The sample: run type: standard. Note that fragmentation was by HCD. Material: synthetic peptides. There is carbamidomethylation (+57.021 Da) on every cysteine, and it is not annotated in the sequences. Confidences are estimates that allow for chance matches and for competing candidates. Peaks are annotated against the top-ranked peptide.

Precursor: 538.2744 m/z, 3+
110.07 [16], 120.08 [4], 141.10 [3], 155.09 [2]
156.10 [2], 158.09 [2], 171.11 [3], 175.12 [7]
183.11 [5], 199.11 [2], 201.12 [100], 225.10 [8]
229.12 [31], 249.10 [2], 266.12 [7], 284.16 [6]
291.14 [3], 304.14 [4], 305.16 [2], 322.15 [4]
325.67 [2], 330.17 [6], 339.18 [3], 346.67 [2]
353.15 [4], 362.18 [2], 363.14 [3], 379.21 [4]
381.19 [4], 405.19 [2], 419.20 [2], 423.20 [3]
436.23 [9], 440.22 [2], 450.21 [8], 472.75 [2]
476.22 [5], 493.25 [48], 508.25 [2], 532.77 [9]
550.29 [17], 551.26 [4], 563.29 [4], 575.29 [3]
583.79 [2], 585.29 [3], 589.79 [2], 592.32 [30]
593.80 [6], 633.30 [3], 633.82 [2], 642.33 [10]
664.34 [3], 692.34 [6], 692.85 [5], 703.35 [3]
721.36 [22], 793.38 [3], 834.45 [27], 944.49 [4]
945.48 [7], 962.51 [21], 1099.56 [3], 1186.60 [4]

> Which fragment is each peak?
[(110.07, "imm H"), (120.08, "imm F"), (158.09, "y1-NH3"), (171.11, "int. TP-CO"), (175.12, "y1"), (199.11, "int. TP"), (201.12, "a2"), (225.10, "int. SH"), (229.12, "b2"), (266.12, "int. HQ"), (304.14, "int. PSH-H2O"), (305.16, "y2-NH3"), (322.15, "int. PSH"), (330.17, "b3"), (353.15, "int. SHQ"), (362.18, "y3-NH3"), (379.21, "y3"), (419.20, "y4-NH3"), (423.20, "int. TPSH"), (436.23, "y4"), (450.21, "int. PSHQ"), (472.75, "y9-H2O++"), (476.22, "y5-NH3"), (493.25, "y5"), (508.25, "int. HQLE"), (550.29, "y10++"), (563.29, "int. PSHQL"), (575.29, "y6-NH3"), (585.29, "y11-NH3++"), (592.32, "y6"), (593.80, "y11++"), (633.30, "b6-H2O"), (633.82, "y12-NH3++"), (642.33, "y12++"), (692.34, "int. PSHQLE"), (692.85, "y13++"), (703.35, "y7-H2O"), (721.36, "y7"), (834.45, "y8"), (944.49, "y9-H2O"), (945.48, "y9-NH3"), (962.51, "y9"), (1099.56, "y10"), (1186.60, "y11")]

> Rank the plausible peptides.
  DLTPSHQLEVGGGFR (firm, 99%)

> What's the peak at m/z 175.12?
m/z 175.12 is due to y1, that is, the last residue (R), charge 1+.

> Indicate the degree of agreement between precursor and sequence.
The calculated value is m/z 538.2741, and the resulting error is +0.5 ppm.